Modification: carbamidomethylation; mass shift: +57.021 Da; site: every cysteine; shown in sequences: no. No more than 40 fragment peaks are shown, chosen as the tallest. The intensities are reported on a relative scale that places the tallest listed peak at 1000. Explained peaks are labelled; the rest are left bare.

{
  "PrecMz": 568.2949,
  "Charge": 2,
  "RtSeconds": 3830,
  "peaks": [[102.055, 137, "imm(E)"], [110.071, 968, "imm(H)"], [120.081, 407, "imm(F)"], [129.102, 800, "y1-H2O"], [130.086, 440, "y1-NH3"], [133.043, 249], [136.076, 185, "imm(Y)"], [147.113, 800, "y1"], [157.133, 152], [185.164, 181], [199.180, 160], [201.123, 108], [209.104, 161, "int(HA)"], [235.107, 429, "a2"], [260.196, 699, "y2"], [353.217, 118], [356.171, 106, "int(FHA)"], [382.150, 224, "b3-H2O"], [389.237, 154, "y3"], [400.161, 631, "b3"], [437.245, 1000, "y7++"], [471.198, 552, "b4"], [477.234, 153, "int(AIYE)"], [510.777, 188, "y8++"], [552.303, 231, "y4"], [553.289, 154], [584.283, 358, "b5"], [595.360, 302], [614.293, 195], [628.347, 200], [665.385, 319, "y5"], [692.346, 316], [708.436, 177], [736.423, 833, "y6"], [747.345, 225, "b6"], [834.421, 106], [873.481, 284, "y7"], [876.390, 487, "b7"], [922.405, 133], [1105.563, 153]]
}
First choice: DFHAIYELK
Estimated confidence: 99%
Modifications: none; Calculated monoisotopic mass: 1134.5710 Da; Intensity explained: 80%; Cleavages seen: 8 of 8; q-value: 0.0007; Neutral mass: 1134.575 Da; Peptide ends: one end was not made by the enzyme

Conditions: Cleaved with trypsin. The instrument in this experiment was Orbitrap Exploris 480; ions were fragmented by HCD.